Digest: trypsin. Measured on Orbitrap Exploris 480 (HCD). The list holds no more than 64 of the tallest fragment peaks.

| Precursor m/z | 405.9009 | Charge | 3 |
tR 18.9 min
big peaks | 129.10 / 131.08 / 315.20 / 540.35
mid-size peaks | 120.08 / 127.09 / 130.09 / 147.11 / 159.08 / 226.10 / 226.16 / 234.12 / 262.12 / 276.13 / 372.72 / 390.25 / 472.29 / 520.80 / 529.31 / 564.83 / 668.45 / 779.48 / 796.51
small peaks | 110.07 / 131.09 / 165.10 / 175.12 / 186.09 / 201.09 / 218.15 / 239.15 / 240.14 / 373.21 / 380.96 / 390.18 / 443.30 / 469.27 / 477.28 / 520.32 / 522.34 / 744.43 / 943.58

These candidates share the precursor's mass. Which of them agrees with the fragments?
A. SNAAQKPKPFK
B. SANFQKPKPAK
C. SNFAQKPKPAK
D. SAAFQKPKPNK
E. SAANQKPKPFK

Answer: B

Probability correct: 99%
Peak assignments: 147.11 [y1] | 218.15 [y2] | 315.20 [y3] | 443.30 [y4] | 540.35 [y5] | 668.45 [y6] | 796.51 [y7] | 943.58 [y8] | 472.29 [y8^2+] | 529.31 [y9^2+] | 564.83 [y10^2+] | 159.08 [b2] | 129.10 [y1-H2O] | 130.09 [y1-NH3] | 779.48 [y7-NH3] | 390.25 [y7-NH3^2+] | 520.80 [y9-NH3^2+] | 131.08 [a2] | 186.09 [internal AN] | 226.16 [internal KP] | 234.12 [internal NF-CO] | 262.12 [internal NF] | 276.13 [internal FQ] | 390.18 [internal NFQ] | 120.08 [imm F]